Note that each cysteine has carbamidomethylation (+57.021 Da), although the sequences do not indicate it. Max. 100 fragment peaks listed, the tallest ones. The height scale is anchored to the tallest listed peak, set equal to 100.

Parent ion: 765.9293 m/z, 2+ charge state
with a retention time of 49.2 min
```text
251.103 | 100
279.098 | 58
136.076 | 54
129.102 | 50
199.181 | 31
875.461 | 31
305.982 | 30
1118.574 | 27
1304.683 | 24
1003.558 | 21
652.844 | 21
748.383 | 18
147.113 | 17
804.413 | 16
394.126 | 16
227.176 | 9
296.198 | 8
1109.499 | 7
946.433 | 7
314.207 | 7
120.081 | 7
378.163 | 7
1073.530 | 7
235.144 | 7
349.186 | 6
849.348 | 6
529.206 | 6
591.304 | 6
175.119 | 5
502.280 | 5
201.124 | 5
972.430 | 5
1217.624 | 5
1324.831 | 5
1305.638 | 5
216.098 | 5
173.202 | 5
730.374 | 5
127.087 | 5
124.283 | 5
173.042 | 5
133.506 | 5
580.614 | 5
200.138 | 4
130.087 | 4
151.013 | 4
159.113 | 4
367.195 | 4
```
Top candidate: LISVDKANVLESSR
Confidence: confident
Molecular formula: C65H115N19O23
Error: +1.8 ppm
Share of listed intensity explained: 32%
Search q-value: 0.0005
Protein: 3-isopropylmalate dehydrogenase (leuB, Q18AJ0)
Observed mass: 1529.844 Da
Matched peaks: 175.119 [y1]; 199.181 [a2]; 227.176 [b2]; 296.198 [b3-H2O]; 314.207 [b3]; 349.186 [y3]; 502.280 [y9^2+]; 591.304 [y5]; 652.844 [y12^2+]; 804.413 [y7]; 875.461 [y8]; 1003.558 [y9]; 1118.574 [y10]; 1217.624 [y11]; 1304.683 [y12]

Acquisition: Sample organism: Clostridioides difficile 630. Conditions of this sample: strain: 630; material: spores; extract: total spore proteins, urea 8 M. Digestion protease: trypsin. Fragment spectra were generated by HCD and measured on Q Exactive HF.